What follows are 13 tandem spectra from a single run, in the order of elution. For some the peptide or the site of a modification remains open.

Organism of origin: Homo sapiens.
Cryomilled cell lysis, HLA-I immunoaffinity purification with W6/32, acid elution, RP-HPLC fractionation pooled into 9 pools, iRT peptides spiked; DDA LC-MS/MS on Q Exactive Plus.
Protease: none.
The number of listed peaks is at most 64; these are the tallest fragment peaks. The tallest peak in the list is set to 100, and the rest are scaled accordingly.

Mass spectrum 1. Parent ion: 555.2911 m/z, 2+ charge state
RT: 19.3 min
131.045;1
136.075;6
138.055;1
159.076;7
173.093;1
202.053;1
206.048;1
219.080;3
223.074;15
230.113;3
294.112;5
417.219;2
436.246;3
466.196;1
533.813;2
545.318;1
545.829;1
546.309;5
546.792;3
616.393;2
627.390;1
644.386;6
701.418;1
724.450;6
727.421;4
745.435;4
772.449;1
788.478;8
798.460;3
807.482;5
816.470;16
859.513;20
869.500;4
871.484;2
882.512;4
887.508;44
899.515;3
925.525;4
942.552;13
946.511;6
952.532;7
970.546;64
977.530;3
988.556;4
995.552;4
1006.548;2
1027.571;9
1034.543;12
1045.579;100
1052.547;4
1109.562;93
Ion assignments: 223.074: y2+ +M[Oxidation]G, 294.112: y3+ +A, 466.196: y5+ +TA, 946.511: y9+, 417.219: b3+ +YPR, 545.318: b4+ +K, 644.386: b5+ +V, 745.435: b6+ +T, 816.470: b7+ +A, 887.508: b8+ +A, 1034.543: b9+ +M[Oxidation], 159.076: y2-CH4SO+, 230.113: y3-CH4SO+, 882.512: y9-CH4SO+, 727.421: b6-H2O+, 798.460: b7-H2O+, 869.500: b8-H2O+, 970.546: b9-CH4SO+, 616.393: a5+, 788.478: a7+, 859.513: a8+, 1006.548: a9+, 136.075: imm(Y)
First choice: YPRKVTAAM[Oxidation]G (very high)
Backbone bonds with an ion: 8 of 9

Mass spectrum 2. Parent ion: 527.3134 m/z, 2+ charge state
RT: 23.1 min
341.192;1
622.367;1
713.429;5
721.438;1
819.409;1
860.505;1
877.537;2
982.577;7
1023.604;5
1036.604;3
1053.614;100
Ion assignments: 713.429: y7+, 341.192: b3+ +SPR, 622.367: b6+ +PAL, 721.438: b7+ +V, 877.537: b8+ +R, 860.505: b8-NH3+, 1053.614: precursor+
First choice: SPRPALVRSA (high)
Backbone bonds with an ion: 4 of 9

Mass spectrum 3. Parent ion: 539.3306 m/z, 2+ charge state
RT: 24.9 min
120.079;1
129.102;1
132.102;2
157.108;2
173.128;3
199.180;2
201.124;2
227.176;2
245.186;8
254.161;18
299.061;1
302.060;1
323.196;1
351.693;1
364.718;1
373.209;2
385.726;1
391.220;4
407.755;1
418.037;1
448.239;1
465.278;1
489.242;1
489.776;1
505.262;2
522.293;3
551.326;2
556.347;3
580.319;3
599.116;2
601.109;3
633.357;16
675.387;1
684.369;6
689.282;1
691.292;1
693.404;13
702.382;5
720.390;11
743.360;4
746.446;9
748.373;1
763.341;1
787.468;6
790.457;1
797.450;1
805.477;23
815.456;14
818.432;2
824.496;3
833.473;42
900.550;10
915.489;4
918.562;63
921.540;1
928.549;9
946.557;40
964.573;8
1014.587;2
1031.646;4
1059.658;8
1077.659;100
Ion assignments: 132.102: y1+ +L, 245.186: y2+ +L, 824.496: y8+, 254.161: b2+ +RP, 391.220: b3+ +H, 448.239: b4+ +G, 505.262: b5+ +G, 633.357: b6+ +K, 720.390: b7+ +S, 833.473: b8+ +L, 946.557: b9+ +L, 227.176: y2-H2O+, 373.209: b3-H2O+, 702.382: b7-H2O+, 351.693: b7-H2O++, 815.456: b8-H2O+, 928.549: b9-H2O+, 805.477: a8+, 918.562: a9+
First choice: RPHGGKSLLL (very high)
Backbone bonds with an ion: 8 of 9

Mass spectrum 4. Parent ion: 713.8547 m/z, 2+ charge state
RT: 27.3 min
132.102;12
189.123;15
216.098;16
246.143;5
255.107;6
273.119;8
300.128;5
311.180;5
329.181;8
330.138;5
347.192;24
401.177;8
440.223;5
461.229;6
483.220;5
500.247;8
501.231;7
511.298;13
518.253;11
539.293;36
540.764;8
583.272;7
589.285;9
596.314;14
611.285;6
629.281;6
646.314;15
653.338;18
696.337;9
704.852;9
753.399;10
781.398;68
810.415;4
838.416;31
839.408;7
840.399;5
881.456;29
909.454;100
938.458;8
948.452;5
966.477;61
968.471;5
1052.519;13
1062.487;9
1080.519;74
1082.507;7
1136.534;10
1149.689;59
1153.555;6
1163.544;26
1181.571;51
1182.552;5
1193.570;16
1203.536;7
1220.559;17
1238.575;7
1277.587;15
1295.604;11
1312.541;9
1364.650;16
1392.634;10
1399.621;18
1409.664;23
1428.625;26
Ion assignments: 132.102: y1+ +L, 189.123: y2+ +G, 246.143: y3+ +G, 347.192: y4+ +T, 461.229: y5+ +N, 518.253: y6+ +G, 589.285: y7+ +A, 646.314: y8+ +G, 311.180: b3+ +GPR, 440.223: b4+ +E, 539.293: b5+ +V, 596.314: b6+ +G, 653.338: b7+ +G, 781.398: b8+ +Q, 838.416: b9+ +G, 909.454: b10+ +A, 966.477: b11+ +G, 1080.519: b12+ +N, 540.764: b12++, 1181.571: b13+ +T, 1238.575: b14+ +G, 1295.604: b15+ +G, 329.181: y4-H2O+, 500.247: y6-H2O+, 501.231: y6-NH3+, 629.281: y8-NH3+, 948.452: b11-H2O+, 1062.487: b12-H2O+, 1163.544: b13-H2O+, 1220.559: b14-H2O+, 611.285: b14-NH3++, 1277.587: b15-H2O+, 511.298: a5+, 753.399: a8+, 881.456: a10+, 1052.519: a12+, 704.852: precursor-H2O++, 216.098: internal NT, 255.107: internal GNT-H2O, 273.119: internal GNT, 300.128: internal GGQG, 330.138: internal GNTG
First choice: GPREVGGQGAGNTGGL (very high)
Backbone bonds with an ion: 13 of 15

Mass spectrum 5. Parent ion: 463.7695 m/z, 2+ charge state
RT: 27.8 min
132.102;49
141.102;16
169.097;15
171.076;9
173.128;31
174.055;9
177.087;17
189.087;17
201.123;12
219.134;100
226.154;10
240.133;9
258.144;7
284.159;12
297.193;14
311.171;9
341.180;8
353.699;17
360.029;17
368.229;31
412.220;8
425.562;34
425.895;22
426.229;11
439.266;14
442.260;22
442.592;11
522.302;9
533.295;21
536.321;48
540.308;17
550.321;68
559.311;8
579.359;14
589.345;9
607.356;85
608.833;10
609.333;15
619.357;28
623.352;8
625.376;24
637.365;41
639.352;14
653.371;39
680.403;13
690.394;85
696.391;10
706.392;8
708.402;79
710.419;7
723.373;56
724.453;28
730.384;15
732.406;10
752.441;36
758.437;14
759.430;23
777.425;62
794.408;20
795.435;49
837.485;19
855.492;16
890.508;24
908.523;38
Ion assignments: 132.102: y1+ +I, 219.134: y2+ +S, 559.311: y6+, 758.437: y8+ +KA, 855.492: y9+ +P, 169.097: b2+ +AP, 297.193: b3+ +K, 368.229: b4+ +A, 536.321: b6+ +PA, 607.356: b7+ +A, 708.402: b8+ +T, 795.435: b9+ +S, 201.123: y2-H2O+, 837.485: y9-H2O+, 589.345: b7-H2O+, 690.394: b8-H2O+, 777.425: b9-H2O+, 141.102: a2+, 579.359: a7+, 171.076: internal TS-H2O, 189.087: internal TS, 226.154: internal PK, 240.133: internal APA, 311.171: internal APAA, 341.180: internal PAAT
First choice: APKAPAATSI (very high)
Backbone bonds with an ion: 8 of 9

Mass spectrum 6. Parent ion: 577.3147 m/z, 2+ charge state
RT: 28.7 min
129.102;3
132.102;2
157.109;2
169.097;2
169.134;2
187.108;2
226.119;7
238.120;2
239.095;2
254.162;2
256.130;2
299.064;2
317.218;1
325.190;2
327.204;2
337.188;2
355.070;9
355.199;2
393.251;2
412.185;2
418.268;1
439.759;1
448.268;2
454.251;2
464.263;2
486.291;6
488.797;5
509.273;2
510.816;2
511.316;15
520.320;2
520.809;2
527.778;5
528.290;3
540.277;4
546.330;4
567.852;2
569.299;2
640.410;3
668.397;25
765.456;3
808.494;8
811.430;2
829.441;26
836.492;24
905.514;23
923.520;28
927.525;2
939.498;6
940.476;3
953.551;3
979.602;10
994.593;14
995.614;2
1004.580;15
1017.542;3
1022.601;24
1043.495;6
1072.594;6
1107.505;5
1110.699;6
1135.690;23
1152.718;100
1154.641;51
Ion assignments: 132.102: y1+ +L, 418.268: y4+ +KTG, 546.330: y5+ +Q, 829.441: y8+ +PAD, 527.778: y10++ +PQ, 325.190: b3+ +VPQ, 811.430: y8-H2O+, 939.498: y9-H2O+, 940.476: y9-NH3+, 169.134: a2+
First choice: VPQPADQKTGL (high)
Backbone bonds with an ion: 5 of 10

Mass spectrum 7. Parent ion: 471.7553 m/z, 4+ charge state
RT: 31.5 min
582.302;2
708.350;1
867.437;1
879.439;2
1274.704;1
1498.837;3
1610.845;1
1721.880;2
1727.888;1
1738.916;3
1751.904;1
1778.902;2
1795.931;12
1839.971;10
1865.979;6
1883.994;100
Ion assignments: 582.302: y4+, 1498.837: y11+, 1610.845: y12-NH3+, 1738.916: y13-NH3+, 1795.931: y14-NH3+, 1883.994: precursor+
First choice: AGQERFRSLRTPFYR (low)

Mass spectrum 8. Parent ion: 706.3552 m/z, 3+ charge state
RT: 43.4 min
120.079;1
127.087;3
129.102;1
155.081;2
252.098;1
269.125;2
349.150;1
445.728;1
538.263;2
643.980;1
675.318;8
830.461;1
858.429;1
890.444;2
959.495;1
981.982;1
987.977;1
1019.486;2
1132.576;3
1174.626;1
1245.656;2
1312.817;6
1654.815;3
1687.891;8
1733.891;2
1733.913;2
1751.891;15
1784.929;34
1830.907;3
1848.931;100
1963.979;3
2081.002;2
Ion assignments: 538.263: y4+, 675.318: y5+ +H, 890.444: y7+ +SK, 445.728: y7++, 1019.486: y8+ +E, 1132.576: y9+ +L, 1245.656: y10+ +L, 1654.815: y13+ +YM[Oxidation]V, 1751.891: y14+ +P, 1848.931: y15+ +P, 981.982: y16++ +N, 155.081: b2+ +GP, 269.125: b3+ +N, 1784.929: y15-CH4SO+, 1830.907: y15-H2O+, 252.098: b3-NH3+, 349.150: b4-NH3+, 127.087: a2+, 120.079: imm(F)
First choice: GPNPPYM[Oxidation]VLLESKHFTRD (very high)
Backbone bonds with an ion: 10 of 17

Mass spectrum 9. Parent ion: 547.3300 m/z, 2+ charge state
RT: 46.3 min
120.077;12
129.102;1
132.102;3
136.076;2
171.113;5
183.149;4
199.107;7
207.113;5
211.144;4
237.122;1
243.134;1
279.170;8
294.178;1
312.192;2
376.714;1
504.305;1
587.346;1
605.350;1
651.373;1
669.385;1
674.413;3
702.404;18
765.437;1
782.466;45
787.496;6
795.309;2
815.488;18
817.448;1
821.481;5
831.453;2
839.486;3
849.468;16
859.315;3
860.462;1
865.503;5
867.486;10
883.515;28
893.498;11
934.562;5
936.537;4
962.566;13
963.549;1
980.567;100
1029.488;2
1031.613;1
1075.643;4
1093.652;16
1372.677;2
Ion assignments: 132.102: y1+ +L, 279.170: y2+ +F, 782.466: y6+, 883.515: y7+ +T, 980.567: y8+ +P, 211.144: b2+ +IP, 312.192: b3+ +T, 815.488: b7+, 765.437: y6-NH3+, 865.503: y7-H2O+, 963.549: y8-NH3+, 294.178: b3-H2O+, 183.149: a2+, 787.496: a7+, 1093.652: precursor+, 171.113: internal PT-CO, 199.107: internal PT, 504.305: internal PRLH, 651.373: internal PRLHF, 702.404: internal PTPRLH
First choice: IPTPRLHFL (very high)
Backbone bonds with an ion: 5 of 8

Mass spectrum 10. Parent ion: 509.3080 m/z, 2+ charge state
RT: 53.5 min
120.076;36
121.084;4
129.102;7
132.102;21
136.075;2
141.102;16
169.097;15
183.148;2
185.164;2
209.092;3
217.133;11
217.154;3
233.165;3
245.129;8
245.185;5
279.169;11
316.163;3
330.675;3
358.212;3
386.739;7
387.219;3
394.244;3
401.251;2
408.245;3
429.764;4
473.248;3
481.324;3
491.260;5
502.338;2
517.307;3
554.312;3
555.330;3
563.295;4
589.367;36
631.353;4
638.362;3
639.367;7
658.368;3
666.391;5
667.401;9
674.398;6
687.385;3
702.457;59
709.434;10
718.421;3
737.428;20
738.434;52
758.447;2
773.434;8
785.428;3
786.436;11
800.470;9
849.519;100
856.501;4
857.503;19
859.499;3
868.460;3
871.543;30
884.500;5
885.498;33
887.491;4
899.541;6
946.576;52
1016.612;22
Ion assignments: 132.102: y1+ +L, 245.185: y2+ +L, 502.338: y4+ +RT, 589.367: y5+ +S, 702.457: y6+ +L, 849.519: y7+ +F, 946.576: y8+ +P, 169.097: b2+ +AP, 316.163: b3+ +F, 773.434: b7+, 387.219: b7++, 141.102: a2+, 217.133: internal PF-CO, 245.129: internal PF, 358.212: internal PFL
First choice: APFLSRTLL (very high)
Backbone bonds with an ion: 7 of 8

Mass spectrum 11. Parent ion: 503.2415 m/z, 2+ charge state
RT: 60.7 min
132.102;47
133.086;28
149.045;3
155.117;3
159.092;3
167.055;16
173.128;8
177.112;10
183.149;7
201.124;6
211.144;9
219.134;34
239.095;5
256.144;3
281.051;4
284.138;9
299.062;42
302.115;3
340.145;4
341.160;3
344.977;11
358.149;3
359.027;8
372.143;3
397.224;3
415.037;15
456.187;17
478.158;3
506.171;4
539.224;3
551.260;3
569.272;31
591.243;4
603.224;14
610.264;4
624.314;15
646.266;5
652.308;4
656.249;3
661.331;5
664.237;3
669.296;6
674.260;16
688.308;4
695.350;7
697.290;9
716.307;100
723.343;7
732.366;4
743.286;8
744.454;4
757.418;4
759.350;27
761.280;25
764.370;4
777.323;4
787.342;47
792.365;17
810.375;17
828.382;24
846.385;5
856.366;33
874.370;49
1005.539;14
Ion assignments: 132.102: y1+ +L, 219.134: y2+ +S, 211.144: b2+ +IP, 397.224: b3+ +W, 569.272: b5+ +GD, 716.307: b6+ +M[Oxidation], 787.342: b7+ +A, 874.370: b8+ +S, 201.124: y2-H2O+, 591.243: y6-H2O+, 777.323: y7-H2O+, 551.260: b5-H2O+, 652.308: b6-CH4SO+, 723.343: b7-CH4SO+, 810.375: b8-CH4SO+, 856.366: b8-H2O+, 183.149: a2+, 688.308: a6+, 759.350: a7+, 846.385: a8+, 256.144: internal PW-CO, 284.138: internal PW, 341.160: internal PWG, 456.187: internal PWGD, 506.171: internal WGDM[Oxidation], 603.224: internal PWGDM[Oxidation], 674.260: internal PWGDM[Oxidation]A, 159.092: imm(W)
First choice: IPWGDM[Oxidation]ASL (very high)
Backbone bonds with an ion: 6 of 8

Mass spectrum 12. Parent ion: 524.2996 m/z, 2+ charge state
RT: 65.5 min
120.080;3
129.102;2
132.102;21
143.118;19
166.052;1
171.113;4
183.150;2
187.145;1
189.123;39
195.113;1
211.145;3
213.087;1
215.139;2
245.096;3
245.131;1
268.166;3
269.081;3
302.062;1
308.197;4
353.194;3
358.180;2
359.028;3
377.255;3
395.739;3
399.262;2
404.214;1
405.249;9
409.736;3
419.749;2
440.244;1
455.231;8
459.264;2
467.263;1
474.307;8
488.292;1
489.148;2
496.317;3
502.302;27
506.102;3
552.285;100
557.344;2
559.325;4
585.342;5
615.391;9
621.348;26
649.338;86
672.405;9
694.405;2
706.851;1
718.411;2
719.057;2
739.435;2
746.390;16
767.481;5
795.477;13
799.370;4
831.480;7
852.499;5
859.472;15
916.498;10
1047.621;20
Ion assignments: 132.102: y1+ +L, 189.123: y2+ +G, 399.262: y4+ +PL, 496.317: y5+ +P, 211.145: b2+ +IP, 358.180: b3+ +M[Oxidation], 455.231: b4+ +P, 552.285: b5+ +P, 649.338: b6+ +P, 746.390: b7+ +P, 859.472: b8+ +L, 916.498: b9+ +G, 171.113: y2-H2O+, 585.342: b6-CH4SO+, 795.477: b8-CH4SO+, 852.499: b9-CH4SO+, 183.150: a2+, 831.480: a8+, 195.113: internal PP, 245.096: internal PM[Oxidation], 268.166: internal PLG, 308.197: internal PPL, 405.249: internal PPPL, 502.302: internal PPPPL, 559.325: internal PPPPLG
First choice: IPM[Oxidation]PPPPLGL (very high)
Backbone bonds with an ion: 8 of 9

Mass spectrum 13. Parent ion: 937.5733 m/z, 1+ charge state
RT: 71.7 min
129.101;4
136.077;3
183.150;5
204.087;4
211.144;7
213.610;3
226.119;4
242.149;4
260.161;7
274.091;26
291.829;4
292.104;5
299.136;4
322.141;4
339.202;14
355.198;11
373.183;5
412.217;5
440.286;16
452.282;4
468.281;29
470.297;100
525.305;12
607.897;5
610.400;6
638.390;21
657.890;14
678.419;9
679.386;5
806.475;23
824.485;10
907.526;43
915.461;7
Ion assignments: 260.161: y2+ +QL, 470.297: y4+ +PL, 824.485: y8+, 211.144: b2+ +LP, 355.198: b4+ +SG, 468.281: b5+ +I, 678.419: b7+ +PL, 806.475: b8+ +Q, 242.149: y2-H2O+, 183.150: a2+, 440.286: a5+, 339.202: internal PLQ
First choice: LPSGIPLQL (very high)
Backbone bonds with an ion: 6 of 8